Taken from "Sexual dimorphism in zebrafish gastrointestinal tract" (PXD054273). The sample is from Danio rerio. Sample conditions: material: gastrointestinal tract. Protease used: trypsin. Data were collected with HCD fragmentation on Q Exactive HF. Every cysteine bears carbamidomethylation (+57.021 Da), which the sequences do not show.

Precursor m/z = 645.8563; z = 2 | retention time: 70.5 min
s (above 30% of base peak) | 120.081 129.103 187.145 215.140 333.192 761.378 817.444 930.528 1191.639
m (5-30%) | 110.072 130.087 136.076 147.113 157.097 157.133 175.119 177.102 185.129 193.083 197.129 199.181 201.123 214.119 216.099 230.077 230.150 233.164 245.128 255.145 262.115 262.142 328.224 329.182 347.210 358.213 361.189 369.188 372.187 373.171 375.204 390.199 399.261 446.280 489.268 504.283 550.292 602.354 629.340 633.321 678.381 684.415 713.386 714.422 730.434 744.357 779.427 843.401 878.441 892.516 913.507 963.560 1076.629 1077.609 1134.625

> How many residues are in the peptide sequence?
It has 12 residues.

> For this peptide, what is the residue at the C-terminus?
K, that is, lysine.

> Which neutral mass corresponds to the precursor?
1289.698 Da, found by subtracting 1.00728 from the m/z and multiplying the difference by 2.

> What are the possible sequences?
VGGFLSQLVQDK
Est. probability: 0.99

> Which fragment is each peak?
120.081: imm F, 129.103: a2, 130.087: y1-NH3, 147.113: y1, 157.097: b2, 201.123: LS internal, 214.119: b3, 216.099: SQ internal, 262.142: y2, 329.182: LSQ internal, 333.192: a4, 361.189: b4, 372.187: y3-H2O, 373.171: y3-NH3, 375.204: GGFL internal, 390.199: y3, 489.268: y4, 602.354: y5, 713.386: y6-NH3, 817.444: y7, 913.507: y8-NH3, 930.528: y8, 1134.625: y10, 1191.639: y11

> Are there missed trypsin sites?
No missed cleavages.